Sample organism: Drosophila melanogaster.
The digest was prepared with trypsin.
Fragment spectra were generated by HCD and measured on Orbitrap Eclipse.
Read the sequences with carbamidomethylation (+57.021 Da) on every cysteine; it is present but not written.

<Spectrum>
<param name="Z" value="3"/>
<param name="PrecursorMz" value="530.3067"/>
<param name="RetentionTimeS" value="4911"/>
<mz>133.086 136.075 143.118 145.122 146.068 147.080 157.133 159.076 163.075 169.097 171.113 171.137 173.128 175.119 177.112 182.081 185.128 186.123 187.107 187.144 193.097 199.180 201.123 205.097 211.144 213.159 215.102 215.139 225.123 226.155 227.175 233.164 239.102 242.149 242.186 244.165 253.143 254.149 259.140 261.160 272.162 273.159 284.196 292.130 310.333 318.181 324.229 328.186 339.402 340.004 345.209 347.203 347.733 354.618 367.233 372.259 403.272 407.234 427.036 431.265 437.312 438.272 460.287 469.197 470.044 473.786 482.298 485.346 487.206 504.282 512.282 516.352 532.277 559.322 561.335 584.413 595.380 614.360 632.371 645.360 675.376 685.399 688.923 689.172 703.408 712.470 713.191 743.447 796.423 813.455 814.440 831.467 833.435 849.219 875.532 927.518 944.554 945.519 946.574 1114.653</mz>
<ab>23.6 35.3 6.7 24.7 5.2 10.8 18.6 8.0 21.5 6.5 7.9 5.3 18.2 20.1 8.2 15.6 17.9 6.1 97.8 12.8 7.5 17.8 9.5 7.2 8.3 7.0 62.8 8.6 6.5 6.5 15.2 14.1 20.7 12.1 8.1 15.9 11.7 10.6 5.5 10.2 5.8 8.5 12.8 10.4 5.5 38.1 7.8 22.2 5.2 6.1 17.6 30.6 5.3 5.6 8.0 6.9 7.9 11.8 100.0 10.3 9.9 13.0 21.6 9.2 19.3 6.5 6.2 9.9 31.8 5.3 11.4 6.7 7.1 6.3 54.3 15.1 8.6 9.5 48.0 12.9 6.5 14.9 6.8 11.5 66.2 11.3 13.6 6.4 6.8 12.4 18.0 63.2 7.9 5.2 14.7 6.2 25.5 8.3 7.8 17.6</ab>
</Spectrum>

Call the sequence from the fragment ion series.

The precursor appears at m/z 530.3067 with charge 3+; its neutral mass is 1587.898 Da.

We read the y series from the C-terminus, starting from water plus a proton (19.018):
y1 175.119: +156.101 = R
y3 347.203: +172.084 = a gap that could be A + T
y4 460.287: +113.084 = L/I
y5 561.335: +101.048 = T
y6 632.371: +71.036 = A
y7 703.408: +71.037 = A
y8 831.467: +128.059 = Q
y9 944.554: +113.087 = L/I
y11 1114.653: +170.099 = a gap that could be A + V, or G + L/I
From: last y ion; to: whole peptide (MH+); difference: 474.25 = residues not identified by this step

Series: b; read from: N-terminus; start: a proton (1.007):
b2 215.102: +214.095 = a gap that could be D + V
b3 328.186: +113.084 = L/I
b5 532.277: +204.091 = a gap that could be F + G
b6 645.360: +113.083 = L/I

Given the precursor mass, the b ion at 328.186 and the y ion at 1114.653 break bonds that are 147.07 apart: F
Given the precursor mass, the b ion at 532.277 and the y ion at 1114.653 break bonds that are 57.02 apart: G

Together the steps give [214.095 Da]LFGLLQAATL[172.084 Da]R, with each open stretch written as its mass. Leu and Ile weigh the same, so both are written L.

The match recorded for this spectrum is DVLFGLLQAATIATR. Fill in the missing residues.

214.095: DV, 214.095 by calculation
172.084: AT, 172.085 by calculation
Its calculated mass is 1587.898 Da, and the precursor gives 1587.898.

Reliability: 99%
Fragment annotation: 175.119 = y1, 187.107 = a2, 215.102 = b2, 259.140 = y2-NH3, 284.196 = int. GLL, 318.181 = int. LFG, 328.186 = b3, 347.203 = y3, 407.234 = y8-H2O²⁺, 431.265 = int. LFGL, 460.287 = y4, 504.282 = a5, 532.277 = b5, 561.335 = y5, 614.360 = y6-H2O, 632.371 = y6, 645.360 = b6, 685.399 = y7-H2O, 703.408 = y7, 813.455 = y8-H2O, 814.440 = y8-NH3, 831.467 = y8, 927.518 = y9-NH3, 944.554 = y9, 1114.653 = y11